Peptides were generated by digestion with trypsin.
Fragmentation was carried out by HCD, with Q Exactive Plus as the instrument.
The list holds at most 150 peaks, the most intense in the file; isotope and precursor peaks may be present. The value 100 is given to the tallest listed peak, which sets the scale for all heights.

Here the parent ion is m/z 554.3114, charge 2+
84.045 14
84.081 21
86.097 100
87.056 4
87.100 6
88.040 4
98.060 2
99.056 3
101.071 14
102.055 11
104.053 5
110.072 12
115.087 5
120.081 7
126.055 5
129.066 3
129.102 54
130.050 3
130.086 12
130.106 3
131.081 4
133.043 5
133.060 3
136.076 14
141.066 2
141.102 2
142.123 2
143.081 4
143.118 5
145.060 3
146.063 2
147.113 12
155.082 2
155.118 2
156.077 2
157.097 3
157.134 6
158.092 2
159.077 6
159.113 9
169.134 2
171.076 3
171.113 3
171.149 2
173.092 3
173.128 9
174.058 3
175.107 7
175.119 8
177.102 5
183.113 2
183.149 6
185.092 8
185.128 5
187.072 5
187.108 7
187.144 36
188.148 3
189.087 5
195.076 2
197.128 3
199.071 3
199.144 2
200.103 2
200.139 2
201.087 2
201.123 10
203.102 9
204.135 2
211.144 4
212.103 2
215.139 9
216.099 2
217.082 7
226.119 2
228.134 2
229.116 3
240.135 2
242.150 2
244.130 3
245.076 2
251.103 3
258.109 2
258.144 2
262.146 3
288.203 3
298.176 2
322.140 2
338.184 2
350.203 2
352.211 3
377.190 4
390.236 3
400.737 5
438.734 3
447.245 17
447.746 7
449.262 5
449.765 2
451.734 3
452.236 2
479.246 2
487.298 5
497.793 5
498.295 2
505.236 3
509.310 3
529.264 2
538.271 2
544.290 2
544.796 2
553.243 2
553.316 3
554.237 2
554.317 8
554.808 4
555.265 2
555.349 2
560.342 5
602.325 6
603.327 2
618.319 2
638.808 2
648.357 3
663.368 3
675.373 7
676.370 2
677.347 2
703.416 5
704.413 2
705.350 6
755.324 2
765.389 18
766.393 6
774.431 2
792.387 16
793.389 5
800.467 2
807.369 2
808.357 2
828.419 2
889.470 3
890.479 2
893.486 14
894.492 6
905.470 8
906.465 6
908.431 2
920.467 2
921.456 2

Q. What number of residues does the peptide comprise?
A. A total of 9 residues.

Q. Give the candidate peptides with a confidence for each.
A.
1) TIKYDQLAR - near certain

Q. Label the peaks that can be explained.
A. y1 (175.119), y4 (487.298), y5 (602.325), y6 (765.389), y7 (893.486), y7++ (447.245), b2 (215.139), y1-NH3 (158.092), y7-NH3++ (438.734), b2-H2O (197.128), a2 (187.144), imm Q-NH3 (84.045), imm K-NH3 (84.081), imm L/I (86.097), imm D (88.040), imm Q (101.071), imm Y (136.076), imm L/I isotope (87.100), a2 isotope (188.148), y7++ isotope (447.746), y5 isotope (603.327), y6 isotope (766.393), y7 isotope (894.492)